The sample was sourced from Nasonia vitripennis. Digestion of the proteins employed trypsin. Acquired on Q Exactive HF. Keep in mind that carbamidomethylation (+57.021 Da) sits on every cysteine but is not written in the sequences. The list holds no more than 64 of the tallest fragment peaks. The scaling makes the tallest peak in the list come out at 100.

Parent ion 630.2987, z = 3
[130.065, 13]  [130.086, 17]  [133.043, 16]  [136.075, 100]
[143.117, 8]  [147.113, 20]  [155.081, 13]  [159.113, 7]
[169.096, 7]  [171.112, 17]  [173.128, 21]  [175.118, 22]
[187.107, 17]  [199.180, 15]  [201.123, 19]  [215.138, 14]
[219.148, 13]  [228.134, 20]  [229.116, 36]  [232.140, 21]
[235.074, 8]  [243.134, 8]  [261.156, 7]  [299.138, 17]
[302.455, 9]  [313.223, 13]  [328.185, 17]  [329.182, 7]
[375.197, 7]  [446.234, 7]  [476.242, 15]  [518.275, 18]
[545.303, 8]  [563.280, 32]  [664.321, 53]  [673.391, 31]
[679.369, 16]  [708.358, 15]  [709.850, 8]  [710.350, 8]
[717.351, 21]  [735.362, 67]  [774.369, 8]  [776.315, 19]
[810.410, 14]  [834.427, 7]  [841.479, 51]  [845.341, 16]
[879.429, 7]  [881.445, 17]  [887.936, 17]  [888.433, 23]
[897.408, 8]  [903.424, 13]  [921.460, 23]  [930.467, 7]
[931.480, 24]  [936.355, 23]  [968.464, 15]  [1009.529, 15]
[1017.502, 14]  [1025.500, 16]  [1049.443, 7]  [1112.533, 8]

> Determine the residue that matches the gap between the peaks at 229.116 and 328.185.
The observed gap, 99.069, agrees with the residue mass of valine (V), 99.068.

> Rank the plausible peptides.
  IDVYYNEASVATSTNGGK (0.90)

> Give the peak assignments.
ion	m/z
y_1-17	130.086
imm. Y	136.075
y_1	147.113
y_2-17	187.107
a_2	201.123
b_2	229.116
y_3	261.156
b_3	328.185
ASVA internal	329.182
y_4	375.197
y_5	476.242
y_6	563.280
y_7	664.321
y_8-18	717.351
y_8	735.362
y_9	834.427
b_7	897.408
y_10	921.460
Further peaks fit a co-eluting peptide: IGGLEGGGTHSTLYVVDGR (3+), giving b_2 171.112, y_1 175.118, b_3 228.134, y_2 232.140, y_4 446.234, y_5 545.303, b_10 879.429, y_9 1009.529